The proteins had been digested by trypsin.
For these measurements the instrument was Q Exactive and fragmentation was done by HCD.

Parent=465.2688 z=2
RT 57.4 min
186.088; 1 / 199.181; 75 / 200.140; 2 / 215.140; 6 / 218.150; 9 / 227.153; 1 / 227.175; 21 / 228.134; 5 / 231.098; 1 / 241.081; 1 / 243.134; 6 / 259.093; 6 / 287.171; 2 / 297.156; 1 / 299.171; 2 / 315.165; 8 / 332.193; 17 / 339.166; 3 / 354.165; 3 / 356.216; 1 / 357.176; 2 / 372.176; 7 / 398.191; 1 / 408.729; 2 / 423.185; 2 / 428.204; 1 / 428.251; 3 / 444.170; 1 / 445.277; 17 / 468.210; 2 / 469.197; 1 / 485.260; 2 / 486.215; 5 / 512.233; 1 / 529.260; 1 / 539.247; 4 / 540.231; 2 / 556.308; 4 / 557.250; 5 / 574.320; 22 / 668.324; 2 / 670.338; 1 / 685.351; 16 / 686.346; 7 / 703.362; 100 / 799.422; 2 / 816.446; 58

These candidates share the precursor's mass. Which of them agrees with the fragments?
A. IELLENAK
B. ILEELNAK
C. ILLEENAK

Answer: B

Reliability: confident, 99%
Assigned peaks:
y2 +AK: 218.150
y3 +N: 332.193
y4 +L: 445.277
y5 +E: 574.320
y6 +E: 703.362
y7 +L: 816.446
y7^2: 408.729
b2 +IL: 227.175
b3 +E: 356.216
b4 +E: 485.260
y2-H2O: 200.140
y3-NH3: 315.165
y4-NH3: 428.251
y5-H2O: 556.308
y6-H2O: 685.351
y7-NH3: 799.422
a2: 199.181
internal NA: 186.088
internal LE-CO: 215.140
internal LN: 228.134
internal EE-CO: 231.098
internal EE-H2O: 241.081
internal LE: 243.134
internal EE: 259.093
internal LNA: 299.171
internal ELN-H2O: 339.166
internal LEE-H2O: 354.165
internal ELN: 357.176
internal LEE: 372.176